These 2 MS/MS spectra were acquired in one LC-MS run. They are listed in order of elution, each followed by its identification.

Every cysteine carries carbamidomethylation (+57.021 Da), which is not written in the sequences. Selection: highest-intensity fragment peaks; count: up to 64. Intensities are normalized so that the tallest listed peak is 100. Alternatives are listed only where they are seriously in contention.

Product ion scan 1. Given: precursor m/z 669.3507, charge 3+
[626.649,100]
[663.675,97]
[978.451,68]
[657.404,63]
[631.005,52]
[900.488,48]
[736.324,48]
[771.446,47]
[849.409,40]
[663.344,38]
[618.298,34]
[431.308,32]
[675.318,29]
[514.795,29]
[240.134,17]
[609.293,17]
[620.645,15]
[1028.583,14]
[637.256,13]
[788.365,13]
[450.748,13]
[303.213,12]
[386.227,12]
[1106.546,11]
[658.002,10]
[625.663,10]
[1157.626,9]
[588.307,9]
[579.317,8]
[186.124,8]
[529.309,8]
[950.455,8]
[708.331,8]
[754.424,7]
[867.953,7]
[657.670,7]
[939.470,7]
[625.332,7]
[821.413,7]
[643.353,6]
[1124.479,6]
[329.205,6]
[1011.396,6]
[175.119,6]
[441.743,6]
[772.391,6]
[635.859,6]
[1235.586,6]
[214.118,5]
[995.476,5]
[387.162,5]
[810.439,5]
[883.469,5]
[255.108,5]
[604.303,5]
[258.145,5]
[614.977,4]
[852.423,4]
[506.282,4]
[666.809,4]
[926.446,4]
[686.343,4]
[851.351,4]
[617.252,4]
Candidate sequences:
  DRDYSVLEKENPEKRK (prob. 99%)
PTMs: none; Species: Homo sapiens; Measured neutral mass: 2005.030 Da; Residues whose order the peaks leave open: Y4-S5, P12-E13, R15-K16
What each peak is:
y2	303.213
y3	431.308
y5	657.404
y5 2+	329.205
y6	771.446
y6 2+	386.227
y7	900.488
y7 2+	450.748
y8	1028.583
y8 2+	514.795
y9	1157.626
y9 2+	579.317
y10 2+	635.859
y13 2+	810.439
y14 2+	867.953
y15 3+	631.005
b3	387.162
b5	637.256
b6	736.324
b7	849.409
b8	978.451
b9	1106.546
b10	1235.586
b10 2+	618.298
b11 2+	675.318
b13 2+	788.365
y6-NH3	754.424
y7-NH3	883.469
y7-H2O 2+	441.743
y8-NH3 2+	506.282
b2-NH3	255.108
b10-H2O 2+	609.293
b11-NH3 2+	666.809
a6	708.331
a7	821.413
a8	950.455
prec-H2O 3+	663.344
prec-NH3 3+	663.675
internal EK-H2O	240.134
internal EK	258.145

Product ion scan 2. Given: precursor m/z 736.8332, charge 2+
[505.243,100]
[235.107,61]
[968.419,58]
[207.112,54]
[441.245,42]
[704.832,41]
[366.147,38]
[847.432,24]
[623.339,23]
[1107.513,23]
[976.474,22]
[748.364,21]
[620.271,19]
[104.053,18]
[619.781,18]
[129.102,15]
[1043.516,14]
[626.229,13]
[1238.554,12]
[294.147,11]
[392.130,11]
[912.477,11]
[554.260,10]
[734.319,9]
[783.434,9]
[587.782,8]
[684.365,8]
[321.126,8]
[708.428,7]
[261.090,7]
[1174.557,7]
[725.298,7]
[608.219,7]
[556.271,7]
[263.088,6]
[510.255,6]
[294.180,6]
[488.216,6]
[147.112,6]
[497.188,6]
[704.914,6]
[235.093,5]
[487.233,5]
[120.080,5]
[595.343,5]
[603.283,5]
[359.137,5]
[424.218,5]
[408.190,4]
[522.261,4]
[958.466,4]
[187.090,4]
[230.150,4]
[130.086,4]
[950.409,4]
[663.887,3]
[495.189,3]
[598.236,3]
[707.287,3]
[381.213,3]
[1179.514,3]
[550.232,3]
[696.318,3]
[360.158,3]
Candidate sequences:
  SFMMEVKDPNM(ox)K (prob. 99%)
PTMs: oxidation on M11; Species: Homo sapiens; Measured neutral mass: 1471.652 Da; Residues whose order the peaks leave open: S1-F2
What each peak is:
y1	147.112
y2	294.147
y3	408.190
y4	505.243
y5	620.271
y6	748.364
y7	847.432
y7 2+	424.218
y8	976.474
y9	1107.513
y9 2+	554.260
y10	1238.554
y10 2+	619.781
b2	235.107
b3	366.147
b4	497.188
b5	626.229
b6	725.298
b8	968.419
b10	1179.514
y1-H2O	129.102
y1-NH3	130.086
y2-CH4SO	230.150
y4-CH4SO	441.245
y4-H2O	487.233
y4-NH3	488.216
y5-CH4SO	556.271
y6-CH4SO	684.365
y7-CH4SO	783.434
y8-CH4SO	912.477
y8-H2O	958.466
y9-CH4SO	1043.516
y9-CH4SO 2+	522.261
y10-CH4SO	1174.557
y10-CH4SO 2+	587.782
b5-H2O	608.219
b6-H2O	707.287
b8-H2O	950.409
a2	207.112
a5	598.236
prec-CH4SO 2+	704.832
internal MM-CO	235.093
internal ME	261.090
internal MM	263.088
internal PNM(ox)	359.137
internal MEV	360.158
internal MME	392.130
immonium M	104.053
immonium F	120.080

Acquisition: The biological material was derived from Homo sapiens. The sample: strain: HEK293T; material: cells. Protease: trypsin. Ion dissociation was performed by HCD.